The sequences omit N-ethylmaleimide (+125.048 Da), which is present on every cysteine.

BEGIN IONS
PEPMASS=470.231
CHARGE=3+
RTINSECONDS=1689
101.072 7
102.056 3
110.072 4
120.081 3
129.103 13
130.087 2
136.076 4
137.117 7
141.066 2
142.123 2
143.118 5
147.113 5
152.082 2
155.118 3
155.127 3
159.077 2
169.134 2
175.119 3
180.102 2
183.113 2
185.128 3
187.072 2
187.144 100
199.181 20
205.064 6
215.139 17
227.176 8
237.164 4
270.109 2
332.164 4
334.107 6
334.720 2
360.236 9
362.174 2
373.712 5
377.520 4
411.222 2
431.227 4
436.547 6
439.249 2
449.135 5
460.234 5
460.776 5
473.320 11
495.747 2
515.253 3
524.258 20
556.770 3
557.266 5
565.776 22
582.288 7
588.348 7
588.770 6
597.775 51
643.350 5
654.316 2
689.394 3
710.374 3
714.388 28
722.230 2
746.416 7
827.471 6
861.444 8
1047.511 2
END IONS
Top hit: TIM(+15.99)GEDGTDIGRK (secure, 99%)
Formula: C56H97N17O23S; Bond coverage: 11 of 12; Source protein: serine C-palmitoyltransferase (lace, Q9U912); Species: Drosophila melanogaster
Peak annotations: 147.113 (y(1)) | 360.236 (y(3)) | 473.320 (y(4)) | 237.164 (y(4)++) | 588.348 (y(5)) | 689.394 (y(6)) | 746.416 (y(7)) | 373.712 (y(7)++) | 861.444 (y(8)) | 431.227 (y(8)++) | 495.747 (y(9)++) | 1047.511 (y(10)) | 524.258 (y(10)++) | 597.775 (y(11)++) | 654.316 (y(12)++) | 436.547 (y(12)+++) | 215.139 (b(2)) | 362.174 (b(3)) | 129.103 (y(1)-H2O) | 130.087 (y(1)-NH3) | 515.253 (y(10)-H2O++) | 565.776 (y(11)-CH4SO++) | 588.770 (y(11)-H2O++) | 187.144 (a(2)) | 141.066 (internal GT-H2O) | 159.077 (internal GT) | 187.072 (internal GE) | 205.064 (internal M(+15.99)G) | 334.107 (internal M(+15.99)GE) | 449.135 (internal M(+15.99)GED) | 102.056 (imm. E)

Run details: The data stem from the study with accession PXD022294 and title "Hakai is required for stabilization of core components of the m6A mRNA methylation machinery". The material is from Drosophila melanogaster. Sample conditions: strain: S2R+; material: cells; silac mix: Hakai knockdown (heavy) vs lacZ control knockdown (light), forward. Digest: trypsin. Precursors were fragmented using HCD; instrument: Q Exactive Plus.